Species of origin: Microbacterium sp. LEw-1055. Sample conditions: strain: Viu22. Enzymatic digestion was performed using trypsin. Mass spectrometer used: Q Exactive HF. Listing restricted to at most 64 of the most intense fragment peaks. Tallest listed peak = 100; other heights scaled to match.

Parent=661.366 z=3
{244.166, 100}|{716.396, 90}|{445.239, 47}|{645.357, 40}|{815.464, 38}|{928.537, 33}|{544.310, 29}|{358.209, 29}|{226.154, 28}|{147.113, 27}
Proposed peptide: SGVDPSLIDAVLVATVSNPK (prob. 90%)
Mods: none
Chemical formula: C87H148N22O30
Monoisotopic mass: 1981.0732 Da
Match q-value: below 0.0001
Peak identities: {"y1+": 147.113, "y2-H2O+": 226.154, "y2+": 244.166, "y3+": 358.209, "y4+": 445.239, "y5+": 544.310, "y6+": 645.357, "y7+": 716.396, "y8+": 815.464}